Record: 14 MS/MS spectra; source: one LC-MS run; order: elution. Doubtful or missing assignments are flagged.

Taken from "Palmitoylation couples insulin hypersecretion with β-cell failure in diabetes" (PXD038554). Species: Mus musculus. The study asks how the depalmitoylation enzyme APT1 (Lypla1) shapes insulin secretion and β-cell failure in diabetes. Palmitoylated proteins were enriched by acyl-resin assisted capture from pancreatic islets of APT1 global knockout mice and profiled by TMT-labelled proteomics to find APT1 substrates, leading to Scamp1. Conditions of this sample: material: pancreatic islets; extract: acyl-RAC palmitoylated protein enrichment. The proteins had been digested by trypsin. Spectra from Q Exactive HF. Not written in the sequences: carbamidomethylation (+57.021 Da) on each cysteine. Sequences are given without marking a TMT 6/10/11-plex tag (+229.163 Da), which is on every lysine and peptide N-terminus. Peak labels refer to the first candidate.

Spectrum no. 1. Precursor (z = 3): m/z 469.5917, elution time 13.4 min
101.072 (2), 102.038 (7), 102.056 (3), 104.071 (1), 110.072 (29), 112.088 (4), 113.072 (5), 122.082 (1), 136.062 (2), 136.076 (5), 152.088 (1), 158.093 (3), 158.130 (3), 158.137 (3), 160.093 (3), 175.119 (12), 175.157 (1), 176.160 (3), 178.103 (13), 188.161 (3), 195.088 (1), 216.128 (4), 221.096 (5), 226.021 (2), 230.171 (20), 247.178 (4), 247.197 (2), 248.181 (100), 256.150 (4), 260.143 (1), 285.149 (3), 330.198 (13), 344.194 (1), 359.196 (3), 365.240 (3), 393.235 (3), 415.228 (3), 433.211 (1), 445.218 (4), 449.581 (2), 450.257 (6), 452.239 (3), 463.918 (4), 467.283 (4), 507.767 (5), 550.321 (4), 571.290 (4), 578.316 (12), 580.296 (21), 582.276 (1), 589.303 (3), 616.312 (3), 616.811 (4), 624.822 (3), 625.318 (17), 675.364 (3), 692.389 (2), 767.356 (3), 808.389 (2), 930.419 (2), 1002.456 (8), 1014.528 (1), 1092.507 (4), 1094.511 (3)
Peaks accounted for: 692.39 (y4) | 415.23 (y5++) | 1014.53 (y7) | 507.77 (y7++) | 393.24 (b1) | 578.32 (b3) | 675.36 (y4-NH3) | 365.24 (a1) | 550.32 (a3) | 463.92 (precursor-NH3+++) | 101.07 (imm Q) | 110.07 (imm H) | 136.08 (imm Y) | 230.17 (cleaved tag)
Candidates, best first:
* YQGHMQGK 70%
* none of these 30%

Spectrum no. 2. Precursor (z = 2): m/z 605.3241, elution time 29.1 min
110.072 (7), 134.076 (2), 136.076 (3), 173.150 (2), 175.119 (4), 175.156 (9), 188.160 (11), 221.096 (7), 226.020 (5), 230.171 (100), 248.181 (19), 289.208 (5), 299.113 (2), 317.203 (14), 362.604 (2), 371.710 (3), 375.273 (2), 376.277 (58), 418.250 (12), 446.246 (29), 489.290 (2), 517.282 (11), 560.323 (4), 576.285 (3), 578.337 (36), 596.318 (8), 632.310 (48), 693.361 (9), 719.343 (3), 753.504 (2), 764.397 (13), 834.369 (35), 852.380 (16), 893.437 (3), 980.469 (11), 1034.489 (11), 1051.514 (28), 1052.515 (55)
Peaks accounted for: 376.28 (y1) | 578.34 (y3) | 693.36 (y4) | 764.40 (y5) | 893.44 (y6) | 317.20 (b1) | 446.25 (b2) | 517.28 (b3) | 632.31 (b4) | 719.34 (b5) | 834.37 (b6) | 560.32 (y3-H2O) | 289.21 (a1) | 418.25 (a2) | 489.29 (a3) | 596.32 (precursor-H2O++) | 230.17 (cleaved tag)
Candidates, best first:
* SEADSDK 99%
Elemental formula: C44[13C]8H86N10[15N]2O20
Precursor mass error: +3.8 ppm
Share of listed intensity explained: 65%
Species: Mus musculus

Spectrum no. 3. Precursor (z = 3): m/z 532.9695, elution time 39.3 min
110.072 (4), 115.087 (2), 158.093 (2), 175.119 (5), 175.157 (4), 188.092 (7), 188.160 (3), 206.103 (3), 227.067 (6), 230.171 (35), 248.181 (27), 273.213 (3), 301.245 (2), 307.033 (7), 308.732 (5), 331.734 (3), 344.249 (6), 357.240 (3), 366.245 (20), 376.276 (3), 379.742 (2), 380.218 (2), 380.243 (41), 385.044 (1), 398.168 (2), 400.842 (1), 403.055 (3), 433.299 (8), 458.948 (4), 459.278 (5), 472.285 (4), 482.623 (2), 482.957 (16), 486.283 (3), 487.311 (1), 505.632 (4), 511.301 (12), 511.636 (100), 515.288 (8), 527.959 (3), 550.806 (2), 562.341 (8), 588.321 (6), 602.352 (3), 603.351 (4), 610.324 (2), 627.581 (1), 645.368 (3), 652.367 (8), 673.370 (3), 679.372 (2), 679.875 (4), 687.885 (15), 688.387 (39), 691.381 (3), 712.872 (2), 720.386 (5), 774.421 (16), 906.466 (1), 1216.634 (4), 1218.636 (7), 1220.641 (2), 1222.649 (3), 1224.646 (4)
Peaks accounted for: 376.28 (y1) | 433.30 (y2) | 562.34 (y3) | 691.38 (y4) | 380.24 (b3++) | 673.37 (y4-H2O) | 774.42 (y5-CH4SO) | 511.64 (precursor-CH4SO+++) | 230.17 (cleaved tag)
Candidates, best first:
* GKDM(ox)EEGK 90%
Elemental formula: C59[13C]12H120N13[15N]3O22S
Precursor mass error: +4.3 ppm
Share of listed intensity explained: 42%
Species: Mus musculus

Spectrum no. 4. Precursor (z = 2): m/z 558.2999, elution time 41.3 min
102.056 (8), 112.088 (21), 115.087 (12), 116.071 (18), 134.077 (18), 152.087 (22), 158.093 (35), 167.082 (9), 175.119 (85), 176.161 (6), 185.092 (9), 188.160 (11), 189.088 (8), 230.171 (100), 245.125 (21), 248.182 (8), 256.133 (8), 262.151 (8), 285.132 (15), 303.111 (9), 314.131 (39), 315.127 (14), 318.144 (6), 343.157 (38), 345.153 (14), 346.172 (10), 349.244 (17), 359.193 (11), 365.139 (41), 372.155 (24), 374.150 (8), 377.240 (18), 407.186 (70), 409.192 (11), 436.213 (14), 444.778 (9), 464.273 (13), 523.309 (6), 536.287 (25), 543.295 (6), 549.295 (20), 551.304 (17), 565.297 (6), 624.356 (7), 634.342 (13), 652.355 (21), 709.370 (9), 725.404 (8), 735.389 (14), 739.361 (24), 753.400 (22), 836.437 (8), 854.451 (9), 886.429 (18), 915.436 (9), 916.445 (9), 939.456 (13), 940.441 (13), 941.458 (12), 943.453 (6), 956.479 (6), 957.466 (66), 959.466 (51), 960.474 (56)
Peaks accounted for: 175.12 (y1) | 262.15 (y2) | 565.30 (y5) | 739.36 (y7) | 377.24 (b1) | 464.27 (b2) | 551.30 (b3) | 652.36 (b4) | 753.40 (b5) | 854.45 (b6) | 158.09 (y1-NH3) | 245.13 (y2-NH3) | 346.17 (y3-NH3) | 634.34 (b4-H2O) | 735.39 (b5-H2O) | 836.44 (b6-H2O) | 349.24 (a1) | 523.31 (a3) | 624.36 (a4) | 725.40 (a5) | 549.30 (precursor-H2O++) | 112.09 (imm R-NH3) | 230.17 (cleaved tag)
Candidates, best first:
* FSSTTTSR 99%
Elemental formula: C44[13C]4H79N12[15N]O17
Precursor mass error: +2.8 ppm
Share of listed intensity explained: 40%
Species: Mus musculus

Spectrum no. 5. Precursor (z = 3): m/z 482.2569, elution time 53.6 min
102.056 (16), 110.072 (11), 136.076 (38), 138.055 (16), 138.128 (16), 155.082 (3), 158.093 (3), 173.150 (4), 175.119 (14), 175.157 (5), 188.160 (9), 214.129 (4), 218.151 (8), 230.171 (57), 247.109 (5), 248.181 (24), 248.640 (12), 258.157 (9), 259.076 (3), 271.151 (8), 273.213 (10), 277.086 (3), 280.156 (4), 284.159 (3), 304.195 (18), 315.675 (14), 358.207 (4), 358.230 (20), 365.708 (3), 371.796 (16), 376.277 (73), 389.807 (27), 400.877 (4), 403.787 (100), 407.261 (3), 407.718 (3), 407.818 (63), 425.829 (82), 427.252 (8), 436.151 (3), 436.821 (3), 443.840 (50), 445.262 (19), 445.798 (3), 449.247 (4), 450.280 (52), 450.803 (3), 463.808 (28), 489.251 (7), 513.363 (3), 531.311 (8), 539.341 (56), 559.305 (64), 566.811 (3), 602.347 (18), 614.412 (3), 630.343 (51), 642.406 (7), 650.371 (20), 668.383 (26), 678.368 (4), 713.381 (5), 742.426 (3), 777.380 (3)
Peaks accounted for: 376.28 (y1) | 539.34 (y2) | 668.38 (y3) | 358.23 (b1) | 445.26 (b2) | 559.31 (b3) | 630.34 (b4) | 777.38 (b5) | 650.37 (y3-H2O) | 427.25 (b2-H2O) | 713.38 (b5-CH4SO) | 531.31 (a3) | 602.35 (a4) | 102.06 (imm E) | 136.08 (imm Y) | 230.17 (cleaved tag)
Candidates, best first:
* QSNAM(ox)EYK 99%
Elemental formula: C56[13C]8H103N13[15N]2O20S
Precursor mass error: +3.8 ppm
Share of listed intensity explained: 41%
Species: Mus musculus

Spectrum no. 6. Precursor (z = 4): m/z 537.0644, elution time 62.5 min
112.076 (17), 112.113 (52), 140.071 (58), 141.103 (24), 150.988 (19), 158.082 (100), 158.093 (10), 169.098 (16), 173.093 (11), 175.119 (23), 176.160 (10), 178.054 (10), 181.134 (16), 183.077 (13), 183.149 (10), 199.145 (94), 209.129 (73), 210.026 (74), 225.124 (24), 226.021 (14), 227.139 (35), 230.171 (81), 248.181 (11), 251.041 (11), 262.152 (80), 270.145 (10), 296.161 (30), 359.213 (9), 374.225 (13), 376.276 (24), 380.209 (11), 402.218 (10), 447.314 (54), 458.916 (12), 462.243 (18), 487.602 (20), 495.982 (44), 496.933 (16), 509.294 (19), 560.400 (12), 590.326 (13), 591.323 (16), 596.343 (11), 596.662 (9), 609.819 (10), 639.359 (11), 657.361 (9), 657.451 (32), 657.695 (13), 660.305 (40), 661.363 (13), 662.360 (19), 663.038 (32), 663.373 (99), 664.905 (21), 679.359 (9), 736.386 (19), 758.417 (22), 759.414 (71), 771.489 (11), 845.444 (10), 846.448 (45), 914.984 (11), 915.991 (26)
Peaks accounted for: 376.28 (y1) | 447.31 (y2) | 560.40 (y3) | 657.45 (y4) | 771.49 (y5) | 495.98 (y9+++) | 596.34 (y12+++) | 359.21 (b1) | 660.31 (b4) | 609.82 (b7++) | 458.92 (b8+++) | 496.93 (b9+++) | 679.36 (b8-NH3++) | 736.39 (b9-NH3++) | 230.17 (cleaved tag)
Candidates, best first:
* EGEDNSKRNPIAK 99%
Elemental formula: C83[13C]12H160N23[15N]3O29
Precursor mass error: +5.9 ppm
Share of listed intensity explained: 22%

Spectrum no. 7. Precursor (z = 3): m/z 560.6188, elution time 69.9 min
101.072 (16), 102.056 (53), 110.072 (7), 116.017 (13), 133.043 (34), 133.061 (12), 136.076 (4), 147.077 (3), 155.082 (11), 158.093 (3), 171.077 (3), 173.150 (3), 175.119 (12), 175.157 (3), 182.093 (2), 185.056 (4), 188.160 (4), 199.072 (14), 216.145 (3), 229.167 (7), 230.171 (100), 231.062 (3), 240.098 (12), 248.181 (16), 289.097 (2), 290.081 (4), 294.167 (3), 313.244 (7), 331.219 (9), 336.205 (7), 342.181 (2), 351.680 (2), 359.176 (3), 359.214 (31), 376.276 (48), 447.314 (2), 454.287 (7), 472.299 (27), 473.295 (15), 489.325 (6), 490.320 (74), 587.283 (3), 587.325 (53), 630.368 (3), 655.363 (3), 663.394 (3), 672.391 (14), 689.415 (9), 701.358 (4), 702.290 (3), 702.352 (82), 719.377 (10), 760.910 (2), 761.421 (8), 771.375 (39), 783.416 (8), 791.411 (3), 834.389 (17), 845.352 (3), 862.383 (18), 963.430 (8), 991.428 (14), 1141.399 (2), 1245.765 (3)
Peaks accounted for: 376.28 (y1) | 490.32 (y2) | 689.42 (y4) | 359.21 (b1) | 472.30 (b2) | 587.33 (b3) | 702.35 (b4) | 862.38 (b5) | 991.43 (b6) | 473.30 (y2-NH3) | 672.39 (y4-NH3) | 454.29 (b2-H2O) | 331.22 (a1) | 834.39 (a5) | 963.43 (a6) | 231.06 (int DD) | 290.08 (int CE) | 101.07 (imm Q) | 102.06 (imm E) | 133.04 (imm C(cam)) | 230.17 (cleaved tag)
Candidates, best first:
* ELDDCEQANK 99%
Elemental formula: C63[13C]8H116N16[15N]2O26S
Precursor mass error: +6.4 ppm
Share of listed intensity explained: 71%
Species: Mus musculus

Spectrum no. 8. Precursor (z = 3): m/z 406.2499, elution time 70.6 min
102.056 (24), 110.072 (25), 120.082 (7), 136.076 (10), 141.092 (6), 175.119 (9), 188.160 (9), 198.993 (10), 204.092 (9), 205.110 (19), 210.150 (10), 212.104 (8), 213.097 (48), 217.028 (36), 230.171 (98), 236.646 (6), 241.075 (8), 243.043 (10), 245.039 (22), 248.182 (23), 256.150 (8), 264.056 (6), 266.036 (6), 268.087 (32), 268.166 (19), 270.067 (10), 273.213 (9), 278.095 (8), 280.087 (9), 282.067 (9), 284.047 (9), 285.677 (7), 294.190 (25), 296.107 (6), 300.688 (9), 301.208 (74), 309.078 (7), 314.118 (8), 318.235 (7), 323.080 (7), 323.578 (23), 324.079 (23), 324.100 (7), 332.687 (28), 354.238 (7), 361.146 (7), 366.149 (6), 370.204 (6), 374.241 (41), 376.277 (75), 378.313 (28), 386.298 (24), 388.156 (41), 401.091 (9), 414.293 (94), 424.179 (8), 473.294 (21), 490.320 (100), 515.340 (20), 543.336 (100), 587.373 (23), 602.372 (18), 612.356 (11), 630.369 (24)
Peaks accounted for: 376.28 (y1) | 490.32 (y2) | 587.37 (y3) | 294.19 (y3++) | 301.21 (b1) | 414.29 (b2) | 543.34 (b3) | 630.37 (b4) | 473.29 (y2-NH3) | 285.68 (y3-NH3++) | 612.36 (b4-H2O) | 273.21 (a1) | 386.30 (a2) | 515.34 (a3) | 602.37 (a4) | 212.10 (int PN) | 102.06 (imm E) | 230.17 (cleaved tag)
Candidates, best first:
* AIESPNK 98%
Elemental formula: C48[13C]8H95N11[15N]2O16
Precursor mass error: +4.1 ppm
Share of listed intensity explained: 53%
Species: Mus musculus

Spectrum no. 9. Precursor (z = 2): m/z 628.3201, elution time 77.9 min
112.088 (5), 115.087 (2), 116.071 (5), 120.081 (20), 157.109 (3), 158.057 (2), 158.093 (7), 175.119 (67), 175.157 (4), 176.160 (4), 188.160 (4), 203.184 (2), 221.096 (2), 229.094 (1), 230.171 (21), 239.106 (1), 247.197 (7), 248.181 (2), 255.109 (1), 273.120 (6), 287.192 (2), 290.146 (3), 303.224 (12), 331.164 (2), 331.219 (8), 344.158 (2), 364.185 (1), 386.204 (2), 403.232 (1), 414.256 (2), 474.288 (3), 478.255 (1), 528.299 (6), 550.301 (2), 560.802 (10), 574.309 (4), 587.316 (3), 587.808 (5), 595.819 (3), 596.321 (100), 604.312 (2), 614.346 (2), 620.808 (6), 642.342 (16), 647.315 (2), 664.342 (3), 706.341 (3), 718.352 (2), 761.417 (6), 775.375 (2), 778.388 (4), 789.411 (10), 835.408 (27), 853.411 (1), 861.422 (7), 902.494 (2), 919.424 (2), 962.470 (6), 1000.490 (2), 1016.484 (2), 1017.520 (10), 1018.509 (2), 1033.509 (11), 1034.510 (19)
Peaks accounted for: 175.12 (y1) | 290.15 (y2) | 403.23 (y3) | 550.30 (y4) | 664.34 (y5) | 778.39 (y6) | 331.22 (b1) | 478.26 (b2) | 706.34 (b4) | 853.41 (b5) | 157.11 (y1-H2O) | 158.09 (y1-NH3) | 273.12 (y2-NH3) | 386.20 (y3-NH3) | 647.32 (y5-NH3) | 861.42 (y7-CH4SO) | 414.26 (b2-CH4SO) | 528.30 (b3-CH4SO) | 642.34 (b4-CH4SO) | 789.41 (b5-CH4SO) | 835.41 (b5-H2O) | 902.49 (b6-CH4SO) | 1017.52 (b7-CH4SO) | 303.22 (a1) | 596.32 (precursor-CH4SO++) | 112.09 (imm R-NH3) | 120.08 (imm F) | 230.17 (cleaved tag)
Candidates, best first:
* TM(ox)NNFLDR 99%
Elemental formula: C50[13C]4H87N14[15N]O17S
Precursor mass error: +2.1 ppm
Share of listed intensity explained: 72%

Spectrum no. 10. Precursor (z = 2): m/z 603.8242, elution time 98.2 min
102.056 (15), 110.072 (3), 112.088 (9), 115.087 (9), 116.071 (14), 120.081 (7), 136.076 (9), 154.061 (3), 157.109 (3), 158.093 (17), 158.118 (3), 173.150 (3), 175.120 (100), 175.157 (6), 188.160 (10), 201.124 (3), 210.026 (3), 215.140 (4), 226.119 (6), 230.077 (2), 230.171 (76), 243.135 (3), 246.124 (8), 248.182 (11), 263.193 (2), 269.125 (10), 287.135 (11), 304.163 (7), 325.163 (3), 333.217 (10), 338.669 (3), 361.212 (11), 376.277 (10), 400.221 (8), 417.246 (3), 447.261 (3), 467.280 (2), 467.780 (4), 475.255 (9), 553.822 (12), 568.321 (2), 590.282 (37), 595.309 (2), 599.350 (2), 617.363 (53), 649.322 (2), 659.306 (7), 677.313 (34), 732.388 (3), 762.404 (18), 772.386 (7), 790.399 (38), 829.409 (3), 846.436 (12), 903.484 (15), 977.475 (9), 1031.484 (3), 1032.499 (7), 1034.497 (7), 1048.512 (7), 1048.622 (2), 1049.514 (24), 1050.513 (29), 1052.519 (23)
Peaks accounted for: 175.12 (y1) | 304.16 (y2) | 417.25 (y3) | 617.36 (y5) | 732.39 (y6) | 846.44 (y7) | 361.21 (b1) | 475.26 (b2) | 590.28 (b3) | 677.31 (b4) | 790.40 (b5) | 903.48 (b6) | 157.11 (y1-H2O) | 158.09 (y1-NH3) | 287.14 (y2-NH3) | 400.22 (y3-NH3) | 599.35 (y5-H2O) | 829.41 (y7-NH3) | 659.31 (b4-H2O) | 772.39 (b5-H2O) | 333.22 (a1) | 447.26 (a2) | 649.32 (a4) | 762.40 (a5) | 595.31 (precursor-NH3++) | 201.12 (int SL) | 215.14 (int LE-CO) | 230.08 (int ND) | 243.14 (int LE) | 102.06 (imm E) | 112.09 (imm R-NH3) | 230.17 (cleaved tag)
Candidates, best first:
* MNDSLLER 99%
Elemental formula: C47[13C]4H88N13[15N]O17S
Precursor mass error: +5.1 ppm
Share of listed intensity explained: 68%
Species: Mus musculus

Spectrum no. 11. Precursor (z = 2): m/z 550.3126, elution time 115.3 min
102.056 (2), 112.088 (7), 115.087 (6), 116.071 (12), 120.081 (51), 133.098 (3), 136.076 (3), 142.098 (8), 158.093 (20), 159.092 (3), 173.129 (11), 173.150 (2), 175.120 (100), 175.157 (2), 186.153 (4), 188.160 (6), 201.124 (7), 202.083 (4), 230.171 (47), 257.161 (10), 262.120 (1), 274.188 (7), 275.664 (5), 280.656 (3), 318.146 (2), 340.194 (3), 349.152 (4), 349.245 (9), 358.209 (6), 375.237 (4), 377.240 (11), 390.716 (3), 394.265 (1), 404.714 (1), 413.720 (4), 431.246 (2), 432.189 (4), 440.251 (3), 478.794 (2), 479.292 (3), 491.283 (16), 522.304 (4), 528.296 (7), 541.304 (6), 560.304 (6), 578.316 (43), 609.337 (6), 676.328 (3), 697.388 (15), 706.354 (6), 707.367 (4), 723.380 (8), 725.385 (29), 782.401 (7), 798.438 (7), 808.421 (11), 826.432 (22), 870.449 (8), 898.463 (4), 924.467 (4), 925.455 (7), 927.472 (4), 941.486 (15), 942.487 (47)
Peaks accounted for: 175.12 (y1) | 274.19 (y2) | 375.24 (y3) | 522.30 (y4) | 609.34 (y5) | 723.38 (y6) | 377.24 (b1) | 491.28 (b2) | 578.32 (b3) | 725.39 (b4) | 826.43 (b5) | 158.09 (y1-NH3) | 257.16 (y2-NH3) | 358.21 (y3-NH3) | 706.35 (y6-NH3) | 560.30 (b3-H2O) | 707.37 (b4-H2O) | 808.42 (b5-H2O) | 349.25 (a1) | 697.39 (a4) | 798.44 (a5) | 541.30 (precursor-H2O++) | 173.13 (int TV-CO) | 201.12 (int TV) | 202.08 (int NS) | 349.15 (int NSF) | 112.09 (imm R-NH3) | 120.08 (imm F) | 230.17 (cleaved tag)
Candidates, best first:
* FNSFTVR 99%
Elemental formula: C48[13C]4H79N12[15N]O13
Precursor mass error: +7.4 ppm
Share of listed intensity explained: 71%
Species: Mus musculus

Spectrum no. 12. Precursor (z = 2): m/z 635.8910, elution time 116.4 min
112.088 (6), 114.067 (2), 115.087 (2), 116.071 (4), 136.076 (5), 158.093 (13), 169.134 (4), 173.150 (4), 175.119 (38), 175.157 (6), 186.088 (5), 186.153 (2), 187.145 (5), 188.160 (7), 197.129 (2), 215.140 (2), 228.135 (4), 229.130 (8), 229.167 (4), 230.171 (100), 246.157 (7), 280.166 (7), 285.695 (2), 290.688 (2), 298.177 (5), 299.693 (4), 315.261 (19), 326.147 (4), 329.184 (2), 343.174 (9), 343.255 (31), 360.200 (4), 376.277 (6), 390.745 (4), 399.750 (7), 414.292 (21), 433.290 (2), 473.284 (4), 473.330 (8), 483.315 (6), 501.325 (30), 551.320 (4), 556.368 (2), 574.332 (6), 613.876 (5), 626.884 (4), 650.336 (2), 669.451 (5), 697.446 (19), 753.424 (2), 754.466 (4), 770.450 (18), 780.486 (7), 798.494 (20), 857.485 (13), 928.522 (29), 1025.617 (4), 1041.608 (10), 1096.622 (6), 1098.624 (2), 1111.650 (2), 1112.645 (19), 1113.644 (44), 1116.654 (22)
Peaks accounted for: 175.12 (y1) | 246.16 (y2) | 360.20 (y3) | 473.28 (y4) | 574.33 (y5) | 770.45 (y7) | 857.49 (y8) | 928.52 (y9) | 343.26 (b1) | 414.29 (b2) | 501.33 (b3) | 697.45 (b5) | 798.49 (b6) | 1025.62 (b8) | 158.09 (y1-NH3) | 229.13 (y2-NH3) | 343.17 (y3-NH3) | 753.42 (y7-NH3) | 483.32 (b3-H2O) | 780.49 (b6-H2O) | 315.26 (a1) | 473.33 (a3) | 669.45 (a5) | 626.88 (precursor-H2O++) | 169.13 (int PV-CO) | 186.09 (int NA) | 187.15 (int TL-CO) | 197.13 (int PV) | 215.14 (int TL) | 228.14 (int LN) | 280.17 (int PVT-H2O) | 298.18 (int PVT) | 329.18 (int TLN) | 112.09 (imm R-NH3) | 230.17 (cleaved tag)
Candidates, best first:
* LASPVTLNAR 99%
Elemental formula: C53[13C]4H100N15[15N]O16
Precursor mass error: +5.2 ppm
Share of listed intensity explained: 71%

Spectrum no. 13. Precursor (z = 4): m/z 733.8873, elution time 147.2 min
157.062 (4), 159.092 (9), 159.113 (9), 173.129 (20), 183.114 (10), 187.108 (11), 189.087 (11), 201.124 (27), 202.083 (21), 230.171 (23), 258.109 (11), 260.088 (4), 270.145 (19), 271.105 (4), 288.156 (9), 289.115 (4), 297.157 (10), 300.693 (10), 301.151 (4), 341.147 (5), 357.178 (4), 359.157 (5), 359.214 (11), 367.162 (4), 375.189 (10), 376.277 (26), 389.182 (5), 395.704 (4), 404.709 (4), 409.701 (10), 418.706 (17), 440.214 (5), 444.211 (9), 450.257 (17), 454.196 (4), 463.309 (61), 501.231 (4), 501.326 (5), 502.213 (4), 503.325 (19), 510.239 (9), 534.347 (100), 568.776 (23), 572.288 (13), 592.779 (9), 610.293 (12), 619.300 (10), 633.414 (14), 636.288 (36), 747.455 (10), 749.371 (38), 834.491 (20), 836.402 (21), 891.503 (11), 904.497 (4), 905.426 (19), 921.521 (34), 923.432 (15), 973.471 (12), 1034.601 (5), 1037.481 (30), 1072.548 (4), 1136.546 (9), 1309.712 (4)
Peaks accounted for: 376.28 (y1) | 463.31 (y2) | 534.35 (y3) | 633.41 (y4) | 747.46 (y5) | 834.49 (y6) | 921.52 (y7) | 1034.60 (y8) | 1309.71 (y11) | 636.29 (b4) | 749.37 (b5) | 836.40 (b6) | 923.43 (b7) | 1037.48 (b8) | 1136.55 (b9) | 904.50 (y7-NH3) | 572.29 (b4-CH4SO) | 905.43 (b7-H2O) | 1072.55 (b9-CH4SO) | 159.11 (int VS-CO) | 173.13 (int LS-CO) | 183.11 (int LS-H2O) | 187.11 (int VS) | 189.09 (int TS) | 201.12 (int LS) | 202.08 (int SN) | 260.09 (int SGD) | 270.15 (int LSS-H2O) | 271.11 (int SSN-H2O) | 288.16 (int LSS) | 289.12 (int SSN) | 301.15 (int SNV) | 375.19 (int SVTS) | 230.17 (cleaved tag)
Candidates, best first:
* M(ox)SGDLSSNVTVSVTSSTISSNVASK 99%
Elemental formula: C115[13C]8H212N30[15N]2O47S
Precursor mass error: +3.0 ppm
Share of listed intensity explained: 71%
Species: Homo sapiens

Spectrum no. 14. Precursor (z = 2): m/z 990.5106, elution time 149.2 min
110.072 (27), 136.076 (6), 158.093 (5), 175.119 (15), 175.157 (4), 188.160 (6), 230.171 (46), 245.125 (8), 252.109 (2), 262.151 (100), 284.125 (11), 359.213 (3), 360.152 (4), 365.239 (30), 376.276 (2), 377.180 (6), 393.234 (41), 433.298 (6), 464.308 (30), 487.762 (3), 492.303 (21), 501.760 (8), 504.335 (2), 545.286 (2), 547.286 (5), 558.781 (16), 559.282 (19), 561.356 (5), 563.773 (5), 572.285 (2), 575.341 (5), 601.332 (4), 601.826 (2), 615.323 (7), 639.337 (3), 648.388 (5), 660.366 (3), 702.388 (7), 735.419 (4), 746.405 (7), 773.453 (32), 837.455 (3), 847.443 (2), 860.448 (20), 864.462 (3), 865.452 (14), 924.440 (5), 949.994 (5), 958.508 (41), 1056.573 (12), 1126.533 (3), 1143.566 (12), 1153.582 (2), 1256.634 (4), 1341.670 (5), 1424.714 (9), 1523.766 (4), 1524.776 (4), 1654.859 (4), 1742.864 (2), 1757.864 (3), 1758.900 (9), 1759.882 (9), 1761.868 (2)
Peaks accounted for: 175.12 (y1) | 262.15 (y2) | 377.18 (y3) | 547.29 (y5) | 660.37 (y6) | 773.45 (y7) | 1056.57 (y10) | 1341.67 (y13) | 393.23 (b1) | 492.30 (b2) | 639.34 (b3) | 924.44 (b6) | 158.09 (y1-NH3) | 245.13 (y2-NH3) | 360.15 (y3-NH3) | 1153.58 (y11-NH3) | 1424.71 (y14-CH4SO) | 575.34 (b3-CH4SO) | 746.41 (b5-CH4SO) | 860.45 (b6-CH4SO) | 1143.57 (b9-CH4SO) | 1654.86 (b14-CH4SO) | 365.24 (a1) | 464.31 (a2) | 958.51 (precursor-CH4SO++) | 284.13 (int PAD) | 136.08 (imm Y) | 230.17 (cleaved tag)
Candidates, best first:
* YVM(ox)GNNPADLLAVDSR 99%
Elemental formula: C82[13C]4H139N22[15N]O28S
Precursor mass error: +4.1 ppm
Share of listed intensity explained: 70%
Species: Homo sapiens
Likely interfering peptide: EIETYHNLLEGGQEDFESSGAGK, charge 3, m/z 990.16; its peaks: 376.28 (y1) | 433.30 (y2) | 504.34 (y3) | 561.36 (y4) | 648.39 (y5) | 702.39 (b4) | 735.42 (y6) | 864.46 (y7) | 865.45 (b5)